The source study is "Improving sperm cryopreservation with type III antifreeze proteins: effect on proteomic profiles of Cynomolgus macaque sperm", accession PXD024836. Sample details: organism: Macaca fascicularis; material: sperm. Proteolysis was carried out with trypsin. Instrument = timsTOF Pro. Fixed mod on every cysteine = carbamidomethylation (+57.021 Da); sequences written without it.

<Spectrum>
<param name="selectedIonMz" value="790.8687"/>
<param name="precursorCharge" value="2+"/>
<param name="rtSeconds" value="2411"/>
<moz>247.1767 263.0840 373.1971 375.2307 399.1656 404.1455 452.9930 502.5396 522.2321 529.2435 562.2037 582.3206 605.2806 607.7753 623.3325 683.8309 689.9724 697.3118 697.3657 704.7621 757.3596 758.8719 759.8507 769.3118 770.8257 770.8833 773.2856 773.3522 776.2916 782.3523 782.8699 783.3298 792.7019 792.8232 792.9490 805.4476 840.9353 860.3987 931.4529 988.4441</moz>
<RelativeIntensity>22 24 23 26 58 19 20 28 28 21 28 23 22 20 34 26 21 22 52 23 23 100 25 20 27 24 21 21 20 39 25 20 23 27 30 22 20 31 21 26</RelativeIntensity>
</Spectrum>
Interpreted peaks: 805.45 = y_7+, 404.15 = b_3+, 782.35 = precursor-NH3++
Candidate: (ac)-M(ox)DVDKELVMESVK, probability 60%
Measured neutral mass: 1579.723 Da